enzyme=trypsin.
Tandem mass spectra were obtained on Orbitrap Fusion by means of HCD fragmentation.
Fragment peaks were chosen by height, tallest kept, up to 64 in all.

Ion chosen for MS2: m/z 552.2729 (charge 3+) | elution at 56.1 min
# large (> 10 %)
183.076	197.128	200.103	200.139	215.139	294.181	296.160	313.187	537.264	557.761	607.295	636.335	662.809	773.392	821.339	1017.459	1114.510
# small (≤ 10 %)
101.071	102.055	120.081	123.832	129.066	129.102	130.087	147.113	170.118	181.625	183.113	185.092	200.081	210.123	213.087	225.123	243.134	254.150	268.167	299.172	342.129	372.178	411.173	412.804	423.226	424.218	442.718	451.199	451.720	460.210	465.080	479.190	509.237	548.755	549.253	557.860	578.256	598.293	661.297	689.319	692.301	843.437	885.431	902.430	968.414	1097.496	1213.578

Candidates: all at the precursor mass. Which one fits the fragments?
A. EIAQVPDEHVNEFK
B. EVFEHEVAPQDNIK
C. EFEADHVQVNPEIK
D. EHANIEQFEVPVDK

(A)

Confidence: firm
Fragment annotation: 101.071 = immonium Q; 102.055 = a(1); 120.081 = immonium F; 129.102 = y(1)-H2O; 130.087 = y(1)-NH3; 147.113 = y(1); 185.092 = internal PD-CO; 197.128 = internal VP; 200.103 = internal AQ; 213.087 = internal PD; 215.139 = a(2); 225.123 = b(2)-H2O; 243.134 = b(2); 294.181 = y(2); 296.160 = b(3)-H2O; 299.172 = internal AQV; 313.187 = internal IAQ; 342.129 = internal PDE; 423.226 = y(3); 424.218 = b(4)-H2O; 442.718 = y(7)-H2O++; 451.720 = y(7)++; 479.190 = internal PDEH; 509.237 = y(8)++; 537.264 = y(4); 548.755 = y(9)-H2O++; 549.253 = y(9)-NH3++; 557.761 = y(9)++; 578.256 = internal PDEHV; 598.293 = y(10)-H2O++; 607.295 = y(10)++; 636.335 = y(5); 662.809 = y(11)-NH3++; 692.301 = internal PDEHVN; 773.392 = y(6); 902.430 = y(7); 1017.459 = y(8); 1097.496 = y(9)-NH3; 1114.510 = y(9); 1213.578 = y(10)